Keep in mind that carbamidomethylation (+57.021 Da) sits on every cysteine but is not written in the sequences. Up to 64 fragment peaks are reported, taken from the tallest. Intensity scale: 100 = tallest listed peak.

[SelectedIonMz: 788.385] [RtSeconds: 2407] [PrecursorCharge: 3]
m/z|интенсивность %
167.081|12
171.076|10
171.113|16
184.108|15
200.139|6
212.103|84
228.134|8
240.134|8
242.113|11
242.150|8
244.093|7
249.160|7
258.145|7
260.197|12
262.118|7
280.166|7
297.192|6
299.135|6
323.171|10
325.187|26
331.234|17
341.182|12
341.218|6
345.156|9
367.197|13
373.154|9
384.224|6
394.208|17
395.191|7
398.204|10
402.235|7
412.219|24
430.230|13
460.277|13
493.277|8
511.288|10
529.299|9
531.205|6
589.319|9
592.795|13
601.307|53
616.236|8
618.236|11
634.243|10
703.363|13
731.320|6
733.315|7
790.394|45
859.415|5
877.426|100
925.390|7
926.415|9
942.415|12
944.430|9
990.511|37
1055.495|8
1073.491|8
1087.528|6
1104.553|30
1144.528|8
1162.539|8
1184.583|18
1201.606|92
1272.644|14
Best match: GLSTAVGDEGGFAPNLSSNEEAIK, confident
Modified residues: none
Chemical formula: C100H159N27O39
Intensity explained: 77%
Bonds covered: 16 of 23
Taxon: Tepidanaerobacter acetatoxydans
Precursor neutral mass: 2362.133 Da
Peak assignments:
y2 260.197
y3 331.234
y4 460.277
y5 589.319
y6 703.363
y7 790.394
y8 877.426
y9 990.511
y10 1104.553
y11 1201.606
y11(2+) 601.307
y12 1272.644
b2 171.113
b3 258.145
b5 430.230
b6 529.299
b11 944.430
b13 1162.539
y8-H2O 859.415
y10-NH3 1087.528
y11-NH3 1184.583
y11-NH3(2+) 592.795
b3-H2O 240.134
b4-H2O 341.182
b5-H2O 412.219
b6-H2O 511.288
b11-H2O 926.415
b12-H2O 1073.491
b13-H2O 1144.528
a5 402.235
internal PN-CO 184.108
internal NL-CO 200.139
internal PN 212.103
internal NL 228.134
internal NE 244.093
internal GGF 262.118
internal PNL 325.187

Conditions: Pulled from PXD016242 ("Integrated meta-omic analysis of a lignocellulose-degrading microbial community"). Sample conditions: organism: SEM1b microbial consortium (Ruminiclostridium thermocellum, Coprothermobacter proteolyticus, Methanothermobacter thermautotrophicus and others); material: cells from culture; medium: spruce cellulose medium; time: 23 h. Enzyme used for proteolysis: trypsin. Spectra were acquired by HCD fragmentation; the instrument was Q Exactive.